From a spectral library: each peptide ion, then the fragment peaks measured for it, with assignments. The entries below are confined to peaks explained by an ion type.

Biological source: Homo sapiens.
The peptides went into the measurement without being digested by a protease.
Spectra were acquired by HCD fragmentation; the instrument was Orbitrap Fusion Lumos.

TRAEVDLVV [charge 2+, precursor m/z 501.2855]
118.086/8.39 y1
217.154/7.81 y2
229.118/1.06 internal EV
258.157/1.04 b2
336.669/4.28 b6^2+
393.211/2.68 b7^2+
458.236/3.27 b4
557.305/3.01 b5
672.331/78.47 b6
757.420/3.43 a7
785.415/100.00 b7
856.488/9.30 a8
884.484/20.15 b8
Conf.: very high, 99%

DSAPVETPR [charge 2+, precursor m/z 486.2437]
141.102/2.41 internal AP-CO
169.097/2.12 internal AP
169.134/14.39 internal PV-CO
175.072/7.28 a2
175.119/1.59 y1
185.056/31.81 b2-H2O
197.129/9.78 internal PV
203.066/9.02 b2
255.145/2.68 y2-NH3
256.093/19.49 b3-H2O
272.172/3.69 y2
274.103/1.47 b3
326.171/2.52 internal PVE
340.690/2.53 y6-H2O^2+
349.695/82.76 y6^2+
373.219/10.18 y3
385.214/6.72 y7^2+
427.218/1.52 internal PVET
484.252/2.80 y4-H2O
502.262/37.04 y4
601.331/27.37 y5
680.375/1.78 y6-H2O
681.359/1.72 y6-NH3
698.384/100.00 y6
769.420/9.03 y7
Conf.: very high, 99%

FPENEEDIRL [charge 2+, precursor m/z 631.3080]
120.081/38.84 imm. F
132.102/7.63 y1
199.108/15.82 internal PE-CO
217.134/23.44 a2
227.103/20.39 internal PE
229.118/9.66 internal DI
244.093/8.68 internal EN
245.128/21.89 b2
288.203/18.99 y2
374.171/11.66 b3
401.287/71.39 y3
548.768/11.94 y9-H2O^2+
549.264/13.23 y9-NH3^2+
557.772/100.00 y9^2+
622.794/8.95 p-NH3^2+
645.356/12.62 y5
714.259/17.35 internal PENEED
774.401/16.38 y6
861.328/15.98 b7
888.444/64.99 y7
999.472/14.82 y8-H2O
1017.482/63.04 y8
1114.538/27.10 y9
Conf.: very high, 99%